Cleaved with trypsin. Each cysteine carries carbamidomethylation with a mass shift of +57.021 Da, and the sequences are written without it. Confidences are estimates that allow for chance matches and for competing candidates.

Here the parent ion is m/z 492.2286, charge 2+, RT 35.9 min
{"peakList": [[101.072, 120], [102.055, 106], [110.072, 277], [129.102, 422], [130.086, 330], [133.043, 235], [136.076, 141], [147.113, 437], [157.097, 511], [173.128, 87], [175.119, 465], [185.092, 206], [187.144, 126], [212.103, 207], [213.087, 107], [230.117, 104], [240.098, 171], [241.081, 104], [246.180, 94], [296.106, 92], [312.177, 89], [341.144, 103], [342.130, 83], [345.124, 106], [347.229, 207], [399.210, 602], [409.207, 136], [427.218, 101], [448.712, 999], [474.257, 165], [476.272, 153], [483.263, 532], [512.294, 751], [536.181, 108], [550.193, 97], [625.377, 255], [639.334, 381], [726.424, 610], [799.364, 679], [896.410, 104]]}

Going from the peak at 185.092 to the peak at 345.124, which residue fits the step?
The gap equals 160.032 and corresponds to cysteine (C) with carbamidomethylation, which has a residue mass of 160.031.

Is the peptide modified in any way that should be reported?
None.

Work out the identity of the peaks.
147.113	y_1 +K
246.180	y_2 +V
347.229	y_3 +T
476.272	y_4 +E
639.334	y_5 +Y
799.364	y_6 +C
896.410	y_7 +P
448.712	y_7^2
185.092	b_2 +SP
345.124	b_3 +C
129.102	y_1-H2O
130.086	y_1-NH3
157.097	a_2
550.193	int PCYE
102.055	immonium E
133.043	immonium C(cam)
136.076	immonium Y

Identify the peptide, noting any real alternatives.
SPCYETVK [0.99]

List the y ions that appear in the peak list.
y1, y2, y3, y4, y5, y6 and y7.

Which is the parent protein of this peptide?
Tetraspanin-4 (Tspan4, Q9DCK3), residues 188 to 195.